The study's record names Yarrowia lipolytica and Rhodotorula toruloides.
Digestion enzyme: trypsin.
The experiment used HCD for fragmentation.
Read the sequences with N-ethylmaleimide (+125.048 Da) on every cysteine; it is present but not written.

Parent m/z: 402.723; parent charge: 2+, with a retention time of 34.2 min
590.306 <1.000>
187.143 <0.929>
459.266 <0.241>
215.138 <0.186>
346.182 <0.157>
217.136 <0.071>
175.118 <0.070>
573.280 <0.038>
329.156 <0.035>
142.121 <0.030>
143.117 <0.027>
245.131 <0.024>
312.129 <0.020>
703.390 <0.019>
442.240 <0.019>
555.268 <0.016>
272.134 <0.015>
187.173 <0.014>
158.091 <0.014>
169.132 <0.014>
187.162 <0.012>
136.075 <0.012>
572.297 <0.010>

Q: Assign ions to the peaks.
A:
y1: 175.118
y5: 590.306
y6: 703.390
b2: 215.138
b3: 346.182
b4: 459.266
y1-NH3: 158.091
y2-NH3: 272.134
y3-NH3: 329.156
y4-NH3: 442.240
y5-NH3: 573.280
a2: 187.143
int IM-CO: 217.136
int IM: 245.131

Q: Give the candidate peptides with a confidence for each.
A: TIMLGNR (0.99)